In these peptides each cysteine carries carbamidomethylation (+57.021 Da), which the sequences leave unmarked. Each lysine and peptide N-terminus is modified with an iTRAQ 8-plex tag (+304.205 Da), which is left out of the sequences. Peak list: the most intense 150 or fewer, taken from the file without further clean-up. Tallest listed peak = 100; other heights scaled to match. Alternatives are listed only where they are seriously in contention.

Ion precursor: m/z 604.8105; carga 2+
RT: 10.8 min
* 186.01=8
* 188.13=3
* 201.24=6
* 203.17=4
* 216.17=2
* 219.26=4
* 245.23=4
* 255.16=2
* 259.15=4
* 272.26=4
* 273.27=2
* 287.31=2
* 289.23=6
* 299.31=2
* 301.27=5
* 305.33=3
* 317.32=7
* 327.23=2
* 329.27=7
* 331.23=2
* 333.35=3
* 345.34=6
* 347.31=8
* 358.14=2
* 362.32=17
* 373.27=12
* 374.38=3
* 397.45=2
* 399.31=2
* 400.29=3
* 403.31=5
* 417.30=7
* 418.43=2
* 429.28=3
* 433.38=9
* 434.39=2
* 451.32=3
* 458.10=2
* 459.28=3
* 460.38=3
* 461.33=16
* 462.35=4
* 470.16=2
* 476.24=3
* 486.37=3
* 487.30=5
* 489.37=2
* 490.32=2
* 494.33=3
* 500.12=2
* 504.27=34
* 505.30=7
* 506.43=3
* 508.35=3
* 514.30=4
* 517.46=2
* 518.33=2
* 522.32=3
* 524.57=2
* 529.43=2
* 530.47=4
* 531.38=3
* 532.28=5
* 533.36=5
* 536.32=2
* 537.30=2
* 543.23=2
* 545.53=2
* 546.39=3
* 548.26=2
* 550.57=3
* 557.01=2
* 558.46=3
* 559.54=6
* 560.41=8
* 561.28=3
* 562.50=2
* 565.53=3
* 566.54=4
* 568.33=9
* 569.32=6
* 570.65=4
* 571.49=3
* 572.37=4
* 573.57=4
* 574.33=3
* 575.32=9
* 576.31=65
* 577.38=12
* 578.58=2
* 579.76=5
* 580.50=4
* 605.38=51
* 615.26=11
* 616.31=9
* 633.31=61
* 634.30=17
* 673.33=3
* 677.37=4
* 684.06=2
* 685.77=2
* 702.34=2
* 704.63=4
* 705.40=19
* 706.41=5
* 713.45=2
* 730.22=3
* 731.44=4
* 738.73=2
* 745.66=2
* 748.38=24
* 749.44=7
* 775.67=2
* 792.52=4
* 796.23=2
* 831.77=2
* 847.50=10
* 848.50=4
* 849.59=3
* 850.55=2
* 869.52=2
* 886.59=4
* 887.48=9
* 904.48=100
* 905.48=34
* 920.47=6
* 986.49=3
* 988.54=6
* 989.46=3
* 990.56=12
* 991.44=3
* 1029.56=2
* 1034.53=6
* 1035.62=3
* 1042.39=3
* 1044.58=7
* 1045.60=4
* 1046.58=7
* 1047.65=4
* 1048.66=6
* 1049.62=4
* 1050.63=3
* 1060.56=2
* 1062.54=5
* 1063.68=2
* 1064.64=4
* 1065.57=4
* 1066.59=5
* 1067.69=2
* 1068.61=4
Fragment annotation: 289.23 -> y2, 504.27 -> y5, 633.31 -> y6, 748.38 -> y7, 847.50 -> y8, 362.32 -> b1, 461.33 -> b2, 576.31 -> b3, 705.40 -> b4, 792.52 -> b5, 920.47 -> b7, 1034.53 -> b8, 615.26 -> y6-H2O, 433.38 -> a2, 462.35 -> b2 isotope, 505.30 -> y5 isotope, 577.38 -> b3 isotope, 634.30 -> y6 isotope, 706.41 -> b4 isotope, 749.44 -> y7 isotope, 848.50 -> y8 isotope, 1035.62 -> b8 isotope
Top hit: GVDESGANR - near certain, 99%
Monoisotopic mass: 1207.6100 Da | Share of listed intensity explained: 35% | Backbone bonds with an ion: 7 of 8 | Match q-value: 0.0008

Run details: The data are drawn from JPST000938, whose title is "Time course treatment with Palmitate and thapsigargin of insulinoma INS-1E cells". The sample was sourced from Rattus rattus. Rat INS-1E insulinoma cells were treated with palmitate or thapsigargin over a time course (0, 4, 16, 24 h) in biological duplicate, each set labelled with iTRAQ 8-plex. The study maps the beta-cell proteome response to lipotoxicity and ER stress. Experimental condition: material: INS-1E insulinoma cells; strain: INS-1E. Proteolysis was carried out with trypsin. Fragmentation: CID; instrument: LTQ Orbitrap Velos. MS2 resolution: low (0.5 m/z tolerance).